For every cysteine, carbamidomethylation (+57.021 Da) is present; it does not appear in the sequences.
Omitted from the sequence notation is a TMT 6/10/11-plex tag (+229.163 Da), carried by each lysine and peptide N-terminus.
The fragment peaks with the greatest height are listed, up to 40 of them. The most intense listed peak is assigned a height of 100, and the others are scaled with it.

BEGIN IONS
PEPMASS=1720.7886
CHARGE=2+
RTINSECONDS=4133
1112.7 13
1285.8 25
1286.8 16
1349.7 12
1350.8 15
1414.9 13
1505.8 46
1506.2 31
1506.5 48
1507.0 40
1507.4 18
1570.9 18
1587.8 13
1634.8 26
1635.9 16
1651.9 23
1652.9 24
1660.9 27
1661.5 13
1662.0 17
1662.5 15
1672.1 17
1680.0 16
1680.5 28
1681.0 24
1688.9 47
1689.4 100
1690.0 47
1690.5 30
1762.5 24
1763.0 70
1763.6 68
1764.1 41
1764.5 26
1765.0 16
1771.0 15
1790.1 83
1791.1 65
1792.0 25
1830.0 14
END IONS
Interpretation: SGSGLVGQQLEEFLN(deam)QSSPFYFWM(ox)N(deam)GDR
How sure: 55%
Fragment annotation:
b11 1285.8
b11 isotope 1286.8
y10 1349.7
b12 1414.9
y13-NH3 1634.8
y13-NH3 isotope 1635.9
y13 1651.9
y13 isotope 1652.9
b15 1790.1
b15 isotope 1791.1

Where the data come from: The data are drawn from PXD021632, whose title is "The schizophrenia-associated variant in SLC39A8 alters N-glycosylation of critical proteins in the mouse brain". Cortex lysed in SDS, S-trap tryptic digestion, N-glycopeptide enrichment by HILIC and multi-lectin (ConA, WGA, RCA120), PNGase F deglycosylation, TMT 10-plex labelling, high-pH fractionation into 15 fractions, Orbitrap Fusion Lumos LC-MS/MS. Enzyme: trypsin. The mass spectrometer used was Orbitrap Fusion Lumos, with CID as the fragmentation method. The fragment scans are low resolution (about ±0.5 m/z).